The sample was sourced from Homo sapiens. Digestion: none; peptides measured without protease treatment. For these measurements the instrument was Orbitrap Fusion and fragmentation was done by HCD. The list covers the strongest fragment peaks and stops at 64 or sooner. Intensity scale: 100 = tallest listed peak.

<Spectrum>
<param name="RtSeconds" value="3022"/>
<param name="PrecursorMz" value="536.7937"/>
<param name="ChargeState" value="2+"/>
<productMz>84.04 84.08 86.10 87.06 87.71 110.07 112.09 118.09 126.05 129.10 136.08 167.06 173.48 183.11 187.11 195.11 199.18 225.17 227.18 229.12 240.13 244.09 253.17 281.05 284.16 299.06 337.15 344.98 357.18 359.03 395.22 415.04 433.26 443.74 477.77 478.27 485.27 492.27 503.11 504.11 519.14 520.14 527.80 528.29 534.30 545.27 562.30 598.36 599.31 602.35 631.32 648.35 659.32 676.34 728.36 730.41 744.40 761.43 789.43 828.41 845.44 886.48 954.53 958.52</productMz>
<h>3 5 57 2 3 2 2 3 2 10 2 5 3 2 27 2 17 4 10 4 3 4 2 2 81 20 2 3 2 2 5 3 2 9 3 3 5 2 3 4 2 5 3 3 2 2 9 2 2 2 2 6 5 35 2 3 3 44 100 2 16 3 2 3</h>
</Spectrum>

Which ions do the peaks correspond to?
  789.43 b6
  284.16 y3
  86.10 imm. L/I
  761.43 a6
  676.34 b5
  187.11 y2
  562.30 b4
  443.74 b7++
  648.35 a5
  395.22 b6++
  659.32 b5-NH3
  244.09 internal-EN
  886.48 b7
  84.04 imm. E-H2O
  433.26 b3
  545.27 b4-NH3
  195.11 internal-PP
  136.08 imm. Y
  534.30 a4
  357.18 internal-ENL
  492.27 b8++
  87.06 imm. N
  112.09 imm. R-NH3
  253.17 b2-NH3

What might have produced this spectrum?
RLYENLPPA, probability 0.99
Probably co-isolated: ILDQKINEV (2+, m/z 536.31): y1 118.09, b2 227.18, b5 598.36, y5 602.35, y6 730.41, y7 845.44, b8 954.53, y8 958.52